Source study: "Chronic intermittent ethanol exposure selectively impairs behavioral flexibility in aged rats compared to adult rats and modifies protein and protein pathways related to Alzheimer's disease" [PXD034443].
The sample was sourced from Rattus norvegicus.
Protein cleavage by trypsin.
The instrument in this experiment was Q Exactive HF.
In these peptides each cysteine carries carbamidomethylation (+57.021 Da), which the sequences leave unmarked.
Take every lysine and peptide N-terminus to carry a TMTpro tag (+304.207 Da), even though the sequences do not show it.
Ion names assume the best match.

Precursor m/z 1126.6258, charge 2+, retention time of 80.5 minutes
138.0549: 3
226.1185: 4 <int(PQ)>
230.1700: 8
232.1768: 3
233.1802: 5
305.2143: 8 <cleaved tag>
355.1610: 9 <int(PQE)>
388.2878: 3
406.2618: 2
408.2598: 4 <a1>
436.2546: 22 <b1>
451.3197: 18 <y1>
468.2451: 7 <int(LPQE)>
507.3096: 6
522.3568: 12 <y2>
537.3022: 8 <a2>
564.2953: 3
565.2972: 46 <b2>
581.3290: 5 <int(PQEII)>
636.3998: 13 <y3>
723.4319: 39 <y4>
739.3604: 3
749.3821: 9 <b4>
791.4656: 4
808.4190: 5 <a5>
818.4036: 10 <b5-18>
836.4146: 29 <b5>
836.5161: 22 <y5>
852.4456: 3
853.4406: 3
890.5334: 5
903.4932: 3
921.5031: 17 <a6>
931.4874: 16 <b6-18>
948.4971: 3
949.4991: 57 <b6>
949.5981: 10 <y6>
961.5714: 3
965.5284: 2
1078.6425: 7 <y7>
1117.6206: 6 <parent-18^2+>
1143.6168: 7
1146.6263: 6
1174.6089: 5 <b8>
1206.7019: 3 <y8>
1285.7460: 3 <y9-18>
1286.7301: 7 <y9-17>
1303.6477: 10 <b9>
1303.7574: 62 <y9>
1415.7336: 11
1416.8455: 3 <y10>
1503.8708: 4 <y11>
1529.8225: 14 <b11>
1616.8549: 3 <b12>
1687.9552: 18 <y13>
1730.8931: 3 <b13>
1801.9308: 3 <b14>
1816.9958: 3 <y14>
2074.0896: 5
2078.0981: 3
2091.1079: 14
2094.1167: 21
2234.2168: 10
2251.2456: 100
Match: MEPSSLPQEIISNAK
Est. probability: 99%
Lower-ranked matches: none
Mods: only the fixed ones | Monoisotopic mass: 2251.2379 Da | Share of listed intensity explained: 68% | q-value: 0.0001 | Species: Rattus norvegicus | Order taken from the database: P3-S4